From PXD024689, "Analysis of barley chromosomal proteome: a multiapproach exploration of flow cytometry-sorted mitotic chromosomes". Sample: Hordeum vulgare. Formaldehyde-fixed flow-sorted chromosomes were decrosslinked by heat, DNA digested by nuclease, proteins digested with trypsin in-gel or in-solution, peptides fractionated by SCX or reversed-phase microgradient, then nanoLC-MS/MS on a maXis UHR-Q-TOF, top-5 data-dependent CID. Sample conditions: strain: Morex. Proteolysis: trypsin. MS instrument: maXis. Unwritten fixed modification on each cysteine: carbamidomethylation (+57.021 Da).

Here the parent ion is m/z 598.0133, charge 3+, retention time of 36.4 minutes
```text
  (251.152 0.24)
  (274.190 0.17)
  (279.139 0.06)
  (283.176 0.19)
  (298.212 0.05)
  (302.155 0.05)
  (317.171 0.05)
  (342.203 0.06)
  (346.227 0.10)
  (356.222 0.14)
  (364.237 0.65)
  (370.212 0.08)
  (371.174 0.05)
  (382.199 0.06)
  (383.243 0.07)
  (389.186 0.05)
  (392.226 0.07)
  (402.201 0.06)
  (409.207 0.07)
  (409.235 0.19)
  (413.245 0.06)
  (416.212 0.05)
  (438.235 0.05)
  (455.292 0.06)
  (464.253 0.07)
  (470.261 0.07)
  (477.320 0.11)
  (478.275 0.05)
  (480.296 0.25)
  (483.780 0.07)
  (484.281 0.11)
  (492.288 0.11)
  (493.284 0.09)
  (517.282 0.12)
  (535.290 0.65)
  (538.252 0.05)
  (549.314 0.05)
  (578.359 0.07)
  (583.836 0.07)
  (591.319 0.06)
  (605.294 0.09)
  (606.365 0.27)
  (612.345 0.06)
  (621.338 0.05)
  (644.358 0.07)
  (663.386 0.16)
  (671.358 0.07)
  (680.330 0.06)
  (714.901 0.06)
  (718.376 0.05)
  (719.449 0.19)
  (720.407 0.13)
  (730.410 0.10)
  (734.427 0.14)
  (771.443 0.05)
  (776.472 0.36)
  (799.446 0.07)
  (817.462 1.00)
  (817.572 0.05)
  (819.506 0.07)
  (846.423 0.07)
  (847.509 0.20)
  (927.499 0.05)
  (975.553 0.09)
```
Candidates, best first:
#1 LHIIELGAQPGKPGFSK [confident, 99%]
Modified residues: none; Monoisotopic mass: 1791.0043 Da; Share of listed intensity explained: 62%; Cleavages seen: 12 of 16; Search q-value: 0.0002; Source protein: Clathrin heavy chain (LOC123452830, A0A8I6XZV6); Protein positions: 309-325; Measured neutral mass: 1791.018 Da; Order taken from the database: L1-H2, G14-K17
Peak labels: y4 at 438.235, y5 +P at 535.290, y6 +K at 663.386, y7 +G at 720.407, y8 +P at 817.462, y8^2 at 409.235, y14^2 at 714.901, y15^2 +I at 771.443, b2 +LH at 251.152, b3 +I at 364.237, b4 +I at 477.320, b5 +E at 606.365, b6 +L at 719.449, b7 +G at 776.472, b8 +A at 847.509, y5-H2O at 517.282, y8-H2O at 799.446, b3-H2O at 346.227, internal PGK at 283.176, internal IIE at 356.222, internal LGAQ at 370.212, internal PGFS at 389.186, internal IELG at 413.245